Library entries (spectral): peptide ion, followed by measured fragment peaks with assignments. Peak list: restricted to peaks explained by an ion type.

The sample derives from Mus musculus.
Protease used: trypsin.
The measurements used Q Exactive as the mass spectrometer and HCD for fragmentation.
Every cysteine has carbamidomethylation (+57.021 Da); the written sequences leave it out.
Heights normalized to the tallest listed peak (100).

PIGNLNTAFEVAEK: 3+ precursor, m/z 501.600
120.081:54 imm. F,
129.102:13 y(1)-H2O,
130.086:6 y(1)-NH3,
147.113:20 y(1),
171.113:6 IG internal,
172.071:12 GN internal,
183.149:30 a(2),
201.086:5 AE internal,
211.144:11 b(2),
249.123:7 FE-CO internal,
258.145:10 y(2)-H2O,
276.155:15 y(2),
277.118:19 FE internal,
285.155:8 IGN internal,
347.191:44 y(3),
361.690:12 y(6)^2,
365.183:3 b(4)-NH3,
376.185:8 FEV internal,
382.208:48 b(4),
446.261:38 y(4),
467.296:9 a(5),
478.264:12 b(5)-NH3,
495.292:28 b(5),
495.595:3 precursor-H2O^3,
495.930:3 precursor-NH3^3,
496.242:4 y(9)-NH3^2,
557.290:8 y(5)-H2O,
575.302:41 y(5),
592.307:15 b(6)-NH3,
609.333:19 b(6),
692.369:22 b(7)-H2O,
693.361:13 b(7)-NH3,
710.380:6 b(7),
722.369:100 y(6),
764.395:5 b(8)-NH3,
793.404:27 y(7),
894.459:14 y(8),
990.477:5 y(9)-H2O,
991.472:6 y(9)-NH3
Reliability: 99%